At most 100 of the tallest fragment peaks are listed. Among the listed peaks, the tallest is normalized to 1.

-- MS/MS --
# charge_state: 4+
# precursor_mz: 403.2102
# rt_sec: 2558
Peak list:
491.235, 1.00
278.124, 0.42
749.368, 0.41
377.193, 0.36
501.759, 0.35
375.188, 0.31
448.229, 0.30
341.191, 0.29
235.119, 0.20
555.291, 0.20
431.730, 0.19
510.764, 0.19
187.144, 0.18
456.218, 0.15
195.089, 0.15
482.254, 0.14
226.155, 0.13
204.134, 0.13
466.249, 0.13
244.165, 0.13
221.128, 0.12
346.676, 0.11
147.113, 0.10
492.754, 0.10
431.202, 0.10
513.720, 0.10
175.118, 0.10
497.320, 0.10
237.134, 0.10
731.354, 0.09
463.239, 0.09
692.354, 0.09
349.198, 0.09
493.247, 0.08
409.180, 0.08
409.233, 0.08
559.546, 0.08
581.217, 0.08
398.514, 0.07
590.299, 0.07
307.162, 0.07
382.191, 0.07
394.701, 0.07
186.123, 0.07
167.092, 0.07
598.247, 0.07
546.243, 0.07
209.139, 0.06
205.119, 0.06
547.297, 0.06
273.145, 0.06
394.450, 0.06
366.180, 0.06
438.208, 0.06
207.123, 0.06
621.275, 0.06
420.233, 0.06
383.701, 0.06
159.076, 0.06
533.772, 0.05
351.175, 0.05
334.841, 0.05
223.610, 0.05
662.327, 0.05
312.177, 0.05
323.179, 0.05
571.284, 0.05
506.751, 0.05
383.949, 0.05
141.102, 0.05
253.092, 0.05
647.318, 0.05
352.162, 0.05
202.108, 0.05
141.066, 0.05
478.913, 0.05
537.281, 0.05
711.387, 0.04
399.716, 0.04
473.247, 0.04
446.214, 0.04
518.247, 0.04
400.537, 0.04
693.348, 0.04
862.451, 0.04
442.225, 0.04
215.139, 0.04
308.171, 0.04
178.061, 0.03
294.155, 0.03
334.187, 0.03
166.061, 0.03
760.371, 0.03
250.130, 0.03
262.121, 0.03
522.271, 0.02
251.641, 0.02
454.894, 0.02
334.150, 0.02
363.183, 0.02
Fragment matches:
* 147.113 = y1
* 204.134 = y2
* 341.191 = y3
* 456.218 = y4
* 555.291 = y5
* 346.676 = y6++
* 749.368 = y7
* 375.188 = y7++
* 862.451 = y8
* 431.730 = y8++
* 482.254 = y9++
* 510.764 = y10++
* 141.066 = b1
* 278.124 = b2
* 377.193 = b3
* 491.235 = b4
* 590.299 = b5
* 647.318 = b6
* 186.123 = y2-H2O
* 323.179 = y3-H2O
* 438.208 = y4-H2O
* 537.281 = y5-H2O
* 473.247 = y9-H2O++
* 501.759 = y10-H2O++
* 366.180 = b7-NH3++
* 250.130 = a2
* 349.198 = a3
* 463.239 = a4
* 159.076 = internal-GT
* 167.092 = internal-GH-CO
* 187.144 = internal-TI-CO
* 195.089 = internal-GH
* 209.139 = internal-HV-CO
* 215.139 = internal-TI
* 237.134 = internal-HV
* 253.092 = internal-DH
* 294.155 = internal-GHV
* 308.171 = internal-IGH
* 351.175 = internal-HVN
* 352.162 = internal-HVD
* 409.180 = internal-GHVD
Suggested sequence: [Carbamyl]-PHVNVGTIGHVDHGK
Est. probability: 99%
PTMs: carbamylation on the N-terminus
Precursor mass error: -0.2 ppm
Share of listed intensity explained: 60%
Bond coverage: 14 of 14
Source protein: Elongation factor Tu, mitochondrial (TUFM, P49411)
Residues: 59-73
Precursor neutral mass: 1608.812 Da
Residues whose order the peaks leave open: none

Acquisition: Species of origin: Homo sapiens. Sample details: strain: NB4; material: cells; medium: RPMI-1640; method: label-free nanoLC-MS/MS, Q Exactive, Top10 HCD. Peptides were generated by digestion with trypsin. Fragment ions were generated by HCD.